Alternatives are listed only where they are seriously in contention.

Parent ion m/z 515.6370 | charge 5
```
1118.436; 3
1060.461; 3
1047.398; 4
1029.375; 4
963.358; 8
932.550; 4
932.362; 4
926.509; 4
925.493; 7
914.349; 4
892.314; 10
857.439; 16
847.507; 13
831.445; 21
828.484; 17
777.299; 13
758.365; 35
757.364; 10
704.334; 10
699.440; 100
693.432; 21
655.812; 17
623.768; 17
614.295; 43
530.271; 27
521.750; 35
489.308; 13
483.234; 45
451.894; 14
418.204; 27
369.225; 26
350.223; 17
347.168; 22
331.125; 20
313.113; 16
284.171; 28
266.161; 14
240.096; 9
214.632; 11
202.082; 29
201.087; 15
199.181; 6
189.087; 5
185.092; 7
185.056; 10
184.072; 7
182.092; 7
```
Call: RLEDDRAWQGTADGGMMERDHK (tentative)
Observed mass: 2573.149 Da
What each peak is: y2 at 284.171, y9 at 1060.461, y11^2 at 623.768, b8^2 at 521.750, b10^2 at 614.295, y2-18 at 266.161, b11-18^2 at 655.812

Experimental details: organism=Mus musculus. Recorded for this sample: material: nuclear extract; extract: GFP-trap immunoprecipitate. The digesting enzyme was trypsin. Precursors were fragmented using HCD; instrument: Q Exactive HF-X.